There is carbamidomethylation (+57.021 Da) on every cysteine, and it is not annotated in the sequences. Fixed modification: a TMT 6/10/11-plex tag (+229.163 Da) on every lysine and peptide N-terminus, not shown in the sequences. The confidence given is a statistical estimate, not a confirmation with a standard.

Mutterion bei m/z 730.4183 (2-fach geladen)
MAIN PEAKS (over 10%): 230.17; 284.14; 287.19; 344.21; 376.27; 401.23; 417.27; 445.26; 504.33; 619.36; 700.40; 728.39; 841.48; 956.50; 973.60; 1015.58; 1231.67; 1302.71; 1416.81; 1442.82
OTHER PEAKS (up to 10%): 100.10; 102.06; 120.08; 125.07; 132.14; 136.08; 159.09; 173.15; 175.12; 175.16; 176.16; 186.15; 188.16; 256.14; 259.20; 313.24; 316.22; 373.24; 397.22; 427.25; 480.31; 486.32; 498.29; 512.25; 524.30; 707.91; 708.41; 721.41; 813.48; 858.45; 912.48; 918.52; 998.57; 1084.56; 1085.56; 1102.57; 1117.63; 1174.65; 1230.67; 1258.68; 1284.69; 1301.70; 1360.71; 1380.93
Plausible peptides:
1. GGTPWLDQK - 99%
Modifications: only the fixed ones
Chemical formula: C61[13C]8H108N14[15N]2O18
Matched intensity: 71%
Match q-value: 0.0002
Observed mass: 1458.822 Da
Order not shown by the fragments: none
Assigned peaks: imm(W) (159.09), cleaved tag (230.17), internal-PW-CO (256.14), a1 (259.20), internal-PW (284.14), b1 (287.19), a2 (316.22), b2 (344.21), y1 (376.27), internal-PWL (397.22), a3 (417.27), b3-H2O (427.25), b3 (445.26), y2-H2O (486.32), y2 (504.33), internal-PWLD (512.25), b4-H2O (524.30), y3 (619.36), a5 (700.40), p-H2O^2+ (721.41), b5 (728.39), a6 (813.48), b6 (841.48), y5 (918.52), b7 (956.50), y6 (1015.58), b8 (1084.56)

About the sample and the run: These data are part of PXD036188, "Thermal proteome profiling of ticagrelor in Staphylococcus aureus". Species: Staphylococcus aureus. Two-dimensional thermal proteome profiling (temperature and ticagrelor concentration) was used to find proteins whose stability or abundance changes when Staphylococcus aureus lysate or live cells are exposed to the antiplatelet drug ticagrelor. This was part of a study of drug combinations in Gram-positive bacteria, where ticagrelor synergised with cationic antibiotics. Conditions of this sample: tmt mix: ticagrelor doses and temperatures (2D thermal proteome profiling). Digested with trypsin. Recorded on Q Exactive.